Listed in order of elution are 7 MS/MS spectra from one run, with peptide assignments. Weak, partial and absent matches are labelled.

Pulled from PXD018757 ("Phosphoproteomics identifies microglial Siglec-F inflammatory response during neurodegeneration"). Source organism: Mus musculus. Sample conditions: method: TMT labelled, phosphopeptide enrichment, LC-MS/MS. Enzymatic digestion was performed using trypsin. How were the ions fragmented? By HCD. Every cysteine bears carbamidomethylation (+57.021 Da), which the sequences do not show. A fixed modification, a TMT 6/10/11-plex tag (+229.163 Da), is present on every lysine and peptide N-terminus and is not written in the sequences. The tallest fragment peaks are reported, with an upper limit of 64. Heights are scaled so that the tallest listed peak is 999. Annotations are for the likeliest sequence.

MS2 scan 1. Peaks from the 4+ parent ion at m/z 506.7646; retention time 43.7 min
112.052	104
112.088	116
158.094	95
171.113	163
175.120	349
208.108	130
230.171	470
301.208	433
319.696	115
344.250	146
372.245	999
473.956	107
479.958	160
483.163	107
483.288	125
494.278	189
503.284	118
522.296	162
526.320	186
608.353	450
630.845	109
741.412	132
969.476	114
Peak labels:
y1 +R	175.120
y6	608.353
b1 +A	301.208
b2 +A	372.245
b4 +PG	526.320
b7 +TGG	741.412
y1-NH3	158.094
y5-NH3	494.278
a2	344.250
immonium R-NH3	112.088
tag ion	230.171
Sequences that fit:
#1 AAPGTGGPTPGRS[Phospho]PPAPAR, moderate
#2 AAPGTGGPT[Phospho]PGRSPPAPAR, very weak

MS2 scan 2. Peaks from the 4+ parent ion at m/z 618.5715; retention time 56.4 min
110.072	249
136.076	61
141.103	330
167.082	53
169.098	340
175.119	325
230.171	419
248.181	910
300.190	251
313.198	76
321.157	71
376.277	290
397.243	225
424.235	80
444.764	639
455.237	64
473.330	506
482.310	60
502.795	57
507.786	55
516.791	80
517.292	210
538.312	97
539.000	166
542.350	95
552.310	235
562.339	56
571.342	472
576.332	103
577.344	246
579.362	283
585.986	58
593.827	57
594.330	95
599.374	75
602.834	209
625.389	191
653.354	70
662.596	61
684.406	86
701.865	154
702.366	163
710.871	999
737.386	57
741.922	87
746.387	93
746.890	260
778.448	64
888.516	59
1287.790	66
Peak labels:
y1 +K	376.277
y2 +P	473.330
y6++	455.237
b4	888.516
b4++	444.764
b6++ +GS	516.791
b7++ +A	552.310
b8++ +T	602.834
b9++ +T	653.354
b10++ +D	710.871
b11++ +A	746.387
y3-H3PO4	542.350
b6-H2O++	507.786
b8-H2O++	593.827
b10-H2O++	701.865
b11-H2O++	737.386
tag ion	230.171
b10-H2O++ M+1	702.366
Sequences that fit:
#1 KEGDGSATTDAAPATS[Phospho]PK, strong

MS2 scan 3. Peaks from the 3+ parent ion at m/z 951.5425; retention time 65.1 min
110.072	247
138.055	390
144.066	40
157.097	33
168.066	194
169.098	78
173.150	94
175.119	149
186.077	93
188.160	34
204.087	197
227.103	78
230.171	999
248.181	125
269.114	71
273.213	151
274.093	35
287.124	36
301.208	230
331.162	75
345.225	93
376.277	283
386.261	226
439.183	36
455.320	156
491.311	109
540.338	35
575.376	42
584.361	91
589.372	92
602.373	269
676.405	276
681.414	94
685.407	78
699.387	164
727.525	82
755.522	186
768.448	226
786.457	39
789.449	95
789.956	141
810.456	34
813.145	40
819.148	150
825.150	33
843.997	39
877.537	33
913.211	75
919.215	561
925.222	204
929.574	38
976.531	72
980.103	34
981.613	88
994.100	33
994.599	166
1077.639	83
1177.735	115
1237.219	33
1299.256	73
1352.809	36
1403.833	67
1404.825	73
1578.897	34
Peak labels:
y1 +K	376.277
y3 +PE	602.373
b1 +A	301.208
b3 +PK	755.522
b5 +PE	981.613
b5++	491.311
b7 +PV	1177.735
b7++	589.372
b9 +PE	1403.833
b11++ +PK	929.574
b12++ +E	994.100
y3-H2O	584.361
y5-H3PO4	768.448
y8-H3PO4++	676.405
y10-H3PO4++	789.449
a1	273.213
a3	727.525
int(PKPE)	681.414
int(PEPKE)	810.456
int(PKPEPV)	877.537
tag ion	230.171
y10-H3PO4++ M+1	789.956
b9 M+1	1404.825
Sequences that fit:
#1 APKPEPVPEPKEPS[Phospho]PEK, very strong

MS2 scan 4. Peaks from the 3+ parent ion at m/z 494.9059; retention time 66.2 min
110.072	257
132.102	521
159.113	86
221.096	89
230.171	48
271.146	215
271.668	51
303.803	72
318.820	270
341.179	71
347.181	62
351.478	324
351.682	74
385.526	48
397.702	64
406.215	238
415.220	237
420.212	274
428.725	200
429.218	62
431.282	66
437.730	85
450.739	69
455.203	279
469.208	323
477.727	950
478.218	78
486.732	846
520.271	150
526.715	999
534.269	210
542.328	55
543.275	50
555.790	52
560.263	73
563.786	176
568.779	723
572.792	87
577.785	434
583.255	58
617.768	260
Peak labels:
y1 +L	132.102
y4 +LSV	431.282
b5++	469.208
b6++ +D	526.715
b7++ +L	583.255
b3-H3PO4	542.328
b3-H3PO4++	271.668
b4-H3PO4++	351.682
b5-H3PO4++	420.212
b6-H3PO4++	477.727
b7-H3PO4++	534.269
b8-H3PO4++	577.785
b8-H2O++	617.768
int(DLSV)	415.220
immonium H	110.072
tag ion	230.171
Sequences that fit:
#1 S[Phospho]RSCHDLSVL, weak
#2 SRS[Phospho]CHDLSVL, weak

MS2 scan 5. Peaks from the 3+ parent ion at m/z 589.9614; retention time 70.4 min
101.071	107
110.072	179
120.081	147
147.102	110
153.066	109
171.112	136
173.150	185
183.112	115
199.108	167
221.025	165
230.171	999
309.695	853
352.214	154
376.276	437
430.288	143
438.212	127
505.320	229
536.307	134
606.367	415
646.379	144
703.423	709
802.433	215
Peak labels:
y1 +K	376.276
y2 +E	505.320
y3 +T	606.367
y4 +P	703.423
y4++	352.214
b2 +TV	430.288
b4-H3PO4	646.379
immonium F	120.081
tag ion	230.171
Sequences that fit:
#1 TVS[Phospho]FSSM[Oxidation]PTEK, weak
#2 TVSFSS[Phospho]M[Oxidation]PTEK, very weak
#3 TVSFS[Phospho]SM[Oxidation]PTEK, very weak

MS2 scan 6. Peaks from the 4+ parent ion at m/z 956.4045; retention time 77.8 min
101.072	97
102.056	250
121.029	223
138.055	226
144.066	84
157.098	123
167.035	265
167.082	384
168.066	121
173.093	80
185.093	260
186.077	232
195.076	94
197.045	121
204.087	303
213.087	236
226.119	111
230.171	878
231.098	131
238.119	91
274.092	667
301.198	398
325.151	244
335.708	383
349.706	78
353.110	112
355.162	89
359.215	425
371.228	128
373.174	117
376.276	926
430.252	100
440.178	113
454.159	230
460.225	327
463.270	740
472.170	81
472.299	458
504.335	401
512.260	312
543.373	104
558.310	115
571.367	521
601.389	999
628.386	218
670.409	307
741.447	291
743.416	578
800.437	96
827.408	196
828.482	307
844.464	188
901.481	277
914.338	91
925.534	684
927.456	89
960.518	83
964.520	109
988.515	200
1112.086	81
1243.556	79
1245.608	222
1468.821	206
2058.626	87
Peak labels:
y1 +K	376.276
y2 +Q	504.335
y3 +P	601.389
y3++	301.198
y7++	512.260
b1 +E	359.215
b2 +L	472.299
b3 +V	571.367
b4 +G	628.386
b5 +D	743.416
b6 +T	844.464
b7 +G	901.481
b8 +S	988.515
b10 +QE	1245.608
y4-H3PO4	670.409
y4-H3PO4++	335.708
y5-H3PO4	741.447
y5-H3PO4++	371.228
y6-H3PO4	828.482
y7-H3PO4	925.534
y7-H3PO4++	463.270
a3	543.373
a8	960.518
int(VG)	157.098
int(PS-H2O)	167.082
int(PS)	185.093
int(DP)	213.087
int(QP)	226.119
int(ET)	231.098
int(EQP)	355.162
int(VGDT)	373.174
immonium Q	101.072
immonium E	102.056
tag ion	230.171
Sequences that fit:
#1 ELVGDTGSQEGDNEQPSGS[Phospho]ETEEDPSAS[Phospho]PQK, very weak
#2 ELVGDTGSQEGDNEQPS[Phospho]GSETEEDPSAS[Phospho]PQK, very weak
#3 ELVGDTGSQEGDNEQPSGSET[Phospho]EEDPSAS[Phospho]PQK, very weak

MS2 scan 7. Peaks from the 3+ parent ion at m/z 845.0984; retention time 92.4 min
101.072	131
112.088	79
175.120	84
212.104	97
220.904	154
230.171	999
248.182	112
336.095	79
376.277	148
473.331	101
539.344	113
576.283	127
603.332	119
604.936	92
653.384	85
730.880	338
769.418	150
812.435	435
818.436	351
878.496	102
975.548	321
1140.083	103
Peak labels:
y1 +K	376.277
y2 +Y	539.344
y3 +N	653.384
y5 +PQ	878.496
y6 +P	975.548
b4	576.283
b8++	603.332
b10-H3PO4++	730.880
prec-H3PO4+++	812.435
immonium Q	101.072
tag ion	230.171
Sequences that fit:
#1 GSSDNASKWS[Phospho]PPQNYK, strong